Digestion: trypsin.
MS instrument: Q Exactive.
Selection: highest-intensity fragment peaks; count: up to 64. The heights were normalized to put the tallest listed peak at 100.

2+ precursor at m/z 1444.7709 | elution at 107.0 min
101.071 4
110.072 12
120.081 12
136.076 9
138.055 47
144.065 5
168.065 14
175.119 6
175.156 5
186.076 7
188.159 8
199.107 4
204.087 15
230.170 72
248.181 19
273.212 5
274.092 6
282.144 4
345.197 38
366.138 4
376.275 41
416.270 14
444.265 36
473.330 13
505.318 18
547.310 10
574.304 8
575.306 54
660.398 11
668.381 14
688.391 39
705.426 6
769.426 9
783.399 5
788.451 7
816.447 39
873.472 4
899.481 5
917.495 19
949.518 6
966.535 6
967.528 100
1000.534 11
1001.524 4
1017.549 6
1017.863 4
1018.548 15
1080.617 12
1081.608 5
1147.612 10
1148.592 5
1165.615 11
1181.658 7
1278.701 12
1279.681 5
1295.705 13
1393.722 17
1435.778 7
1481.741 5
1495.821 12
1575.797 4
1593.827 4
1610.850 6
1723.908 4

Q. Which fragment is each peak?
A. {"Imm-Q": 101.07, "Imm-F": 120.08, "Imm-Y": 136.08, "PT internal": 199.11, "cleaved tag": 230.17, "b1": 345.20, "y1": 376.28, "a2": 416.27, "b2": 444.27, "y2": 505.32, "a3": 547.31, "b3": 575.31, "a4": 660.40, "y3": 668.38, "b4": 688.39, "y4": 769.43, "a5": 788.45, "b5": 816.45, "b6-H2O": 899.48, "b6": 917.50, "y6-H2O": 949.52, "y6": 967.53, "b7-H2O": 1000.53, "b7-NH3": 1001.52, "b7": 1018.55, "y7": 1080.62, "b8-NH3": 1148.59, "b8": 1165.62, "y8": 1181.66, "b9": 1278.70, "y9": 1295.71, "b10": 1393.72, "parent-H2O++": 1435.78, "y11": 1495.82, "b12": 1593.83, "y12": 1610.85}

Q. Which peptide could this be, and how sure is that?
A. [TMT6plex]-DVMLQTTFLDSINTLPTTYEK[TMT6plex]
Chance of being right: 0.99

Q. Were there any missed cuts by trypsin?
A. The peptide contains none.

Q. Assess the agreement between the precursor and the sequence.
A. Calculated m/z 1444.7720 implies an error of -0.8 ppm.

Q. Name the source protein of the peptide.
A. Complement component C9 (C9, Q3MHN2), residues 317 to 337.